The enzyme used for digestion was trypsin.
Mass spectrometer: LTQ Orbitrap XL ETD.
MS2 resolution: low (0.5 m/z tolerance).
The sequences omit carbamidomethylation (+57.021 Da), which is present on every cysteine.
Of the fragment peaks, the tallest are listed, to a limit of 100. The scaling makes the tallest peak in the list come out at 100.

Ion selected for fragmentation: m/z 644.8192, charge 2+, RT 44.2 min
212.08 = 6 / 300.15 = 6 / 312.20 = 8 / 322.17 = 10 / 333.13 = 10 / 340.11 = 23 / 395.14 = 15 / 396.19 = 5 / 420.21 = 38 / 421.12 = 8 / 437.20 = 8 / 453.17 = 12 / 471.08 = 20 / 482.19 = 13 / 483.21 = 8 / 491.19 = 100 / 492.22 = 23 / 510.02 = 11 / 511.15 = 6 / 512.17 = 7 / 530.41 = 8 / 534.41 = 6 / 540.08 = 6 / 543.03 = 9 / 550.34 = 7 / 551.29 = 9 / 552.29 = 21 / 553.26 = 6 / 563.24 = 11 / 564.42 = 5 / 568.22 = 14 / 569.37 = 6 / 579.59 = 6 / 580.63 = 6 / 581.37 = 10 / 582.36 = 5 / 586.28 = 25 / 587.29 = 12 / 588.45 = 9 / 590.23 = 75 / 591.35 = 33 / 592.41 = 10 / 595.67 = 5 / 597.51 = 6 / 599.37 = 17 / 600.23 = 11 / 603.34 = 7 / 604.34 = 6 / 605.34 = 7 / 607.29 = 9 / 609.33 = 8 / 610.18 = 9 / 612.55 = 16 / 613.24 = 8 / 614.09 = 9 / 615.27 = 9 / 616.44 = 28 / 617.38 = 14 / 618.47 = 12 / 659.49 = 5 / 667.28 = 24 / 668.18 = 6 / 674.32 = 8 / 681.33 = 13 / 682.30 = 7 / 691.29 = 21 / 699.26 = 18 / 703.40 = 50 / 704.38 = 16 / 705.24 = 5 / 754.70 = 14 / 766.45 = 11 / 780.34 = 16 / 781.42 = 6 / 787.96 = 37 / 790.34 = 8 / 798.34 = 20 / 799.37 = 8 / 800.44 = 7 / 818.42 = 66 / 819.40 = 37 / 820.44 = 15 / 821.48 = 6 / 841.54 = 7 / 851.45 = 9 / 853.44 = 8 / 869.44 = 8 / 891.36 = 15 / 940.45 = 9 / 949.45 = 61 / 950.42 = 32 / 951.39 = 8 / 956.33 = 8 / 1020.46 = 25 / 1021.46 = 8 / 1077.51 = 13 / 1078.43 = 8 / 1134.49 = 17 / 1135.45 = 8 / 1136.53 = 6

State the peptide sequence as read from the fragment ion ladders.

The neutral mass of the precursor (m/z 644.8192, 2+) is 1287.624 Da.

Series: y; read from: C-terminus; start: water plus a proton (19.018):
y(n) 333.13: +314.11 = tentatively K/Q + W, order unknown
y(n) 420.21: +87.08 = S
y(n) 491.19: +70.98 = A
y(n) 590.23: +99.04 = V
y(n) 703.40: +113.17 = L/I
y(n) 818.42: +115.02 = D
y(n) 949.45: +131.03 = M
y(n) 1020.46: +71.01 = A
y(n) 1077.51: +57.05 = G
y(n) 1134.49: +56.98 = G
How far from the last y ion to MH+? 154.14 = tentatively G + P, order unknown

In the b series, reading runs from the N-terminus and begins at a proton (1.007):
b(n) 212.08: +211.07 = tentatively N + P, order unknown
b(n) 340.11: +128.03 = tentatively K/Q, or A + G, order unknown
b(n) 471.08: +130.97 = M
b(n) 586.28: +115.20 = D
b(n) 699.26: +112.98 = L/I
b(n) 798.34: +99.08 = V
b(n) 869.44: +71.10 = A
b(n) 956.33: +86.89 = S
What remains between the final b ion and the whole peptide (MH+, less water)? 314.29 = tentatively K/Q + W, order unknown

Result: <gap 154.14>GGAMDLVAS<gap 314.11>, incomplete where a mass is shown. L = Leu or Ile.

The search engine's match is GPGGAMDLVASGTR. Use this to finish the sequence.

GP weighs 154.074, for the gap of 154.14.
GTR weighs 314.170, for the gap of 314.11.
Peptide mass: 1287.624 Da (calculated).

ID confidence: near certain, 99%
Fragment matches: b3+ = 212.08 | a5+ = 312.20 | b5-H2O+ = 322.17 | y3+ = 333.13 | b5+ = 340.11 | y4+ = 420.21 | y4+ iso1 = 421.12 | b6-H2O+ = 453.17 | b6+ = 471.08 | y5+ = 491.19 | y5+ iso1 = 492.22 | b7-H2O+ = 568.22 | b7-H2O+ iso1 = 569.37 | b7+ = 586.28 | b7+ iso1 = 587.29 | y6+ = 590.23 | y6+ iso1 = 591.35 | y13++ = 616.44 | b8-H2O+ = 681.33 | b8-H2O+ iso1 = 682.30 | b8+ = 699.26 | y7+ = 703.40 | y7+ iso1 = 704.38 | b9-H2O+ = 780.34 | b9-H2O+ iso1 = 781.42 | b9+ = 798.34 | b9+ iso1 = 799.37 | y8+ = 818.42 | y8+ iso1 = 819.40 | b10-H2O+ = 851.45 | b10+ = 869.44 | y9+ = 949.45 | y9+ iso1 = 950.42 | b11+ = 956.33 | y10+ = 1020.46 | y10+ iso1 = 1021.46 | y11+ = 1077.51 | y11+ iso1 = 1078.43 | y12+ = 1134.49 | y12+ iso1 = 1135.45